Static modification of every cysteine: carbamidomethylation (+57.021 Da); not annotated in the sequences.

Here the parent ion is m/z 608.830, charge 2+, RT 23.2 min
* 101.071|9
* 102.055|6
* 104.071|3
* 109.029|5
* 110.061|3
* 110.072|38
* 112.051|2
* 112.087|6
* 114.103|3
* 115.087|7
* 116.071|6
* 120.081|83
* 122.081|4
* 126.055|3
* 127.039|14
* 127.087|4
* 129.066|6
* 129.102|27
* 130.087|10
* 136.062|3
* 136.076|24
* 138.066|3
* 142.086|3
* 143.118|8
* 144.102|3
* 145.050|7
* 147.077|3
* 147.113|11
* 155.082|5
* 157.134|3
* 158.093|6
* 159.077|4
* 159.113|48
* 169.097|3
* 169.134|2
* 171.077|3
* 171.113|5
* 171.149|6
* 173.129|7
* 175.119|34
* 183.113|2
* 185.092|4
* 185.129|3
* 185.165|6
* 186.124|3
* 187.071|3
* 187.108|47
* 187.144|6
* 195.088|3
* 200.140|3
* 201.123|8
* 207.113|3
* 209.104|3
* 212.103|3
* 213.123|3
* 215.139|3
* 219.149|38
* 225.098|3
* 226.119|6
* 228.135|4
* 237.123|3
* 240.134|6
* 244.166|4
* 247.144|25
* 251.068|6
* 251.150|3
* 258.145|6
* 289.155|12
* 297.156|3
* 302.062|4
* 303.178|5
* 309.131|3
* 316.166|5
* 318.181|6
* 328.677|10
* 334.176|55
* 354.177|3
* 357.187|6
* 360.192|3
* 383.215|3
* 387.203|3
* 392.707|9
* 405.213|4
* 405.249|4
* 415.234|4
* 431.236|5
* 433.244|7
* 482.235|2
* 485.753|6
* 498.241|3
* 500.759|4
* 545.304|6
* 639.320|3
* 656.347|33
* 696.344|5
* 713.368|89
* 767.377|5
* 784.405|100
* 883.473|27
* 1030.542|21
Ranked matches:
#1 SVFVAGPQQQR | 0.99
Calculated monoisotopic mass: 1215.6360 Da
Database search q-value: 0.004
Peptide ends: one end was not made by the enzyme
Residues the ladder does not order: S1-V2, P7-Q8
Assignments:
y1 175.119
y2 303.178
y3 431.236
y5 656.347
y5++ 328.677
y6 713.368
y6++ 357.187
y7 784.405
y7++ 392.707
y8 883.473
y9 1030.542
b2 187.108
b3 334.176
b4 433.244
y1-NH3 158.093
y5-NH3 639.320
y6-NH3 696.344
y7-NH3 767.377
b2-H2O 169.097
b3-H2O 316.166
b4-H2O 415.234
a2 159.113
a4 405.249
GP-CO internal 127.087
AG internal 129.066
VA-CO internal 143.118
GP internal 155.082
VA internal 171.113
VF-CO internal 219.149
PQ internal 226.119
VAG internal 228.135
VF internal 247.144
FVA internal 318.181
PQQ internal 354.177
PQQQ internal 482.235
Imm-Q 101.071
Imm-R-NH3 112.087
Imm-F 120.081

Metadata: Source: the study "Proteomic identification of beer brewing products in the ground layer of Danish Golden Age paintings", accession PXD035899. Conditions of this sample: material: painting ground layer (canvas). The proteins underwent trypsin digestion. Tandem mass spectra were obtained on Q Exactive HF by means of HCD fragmentation.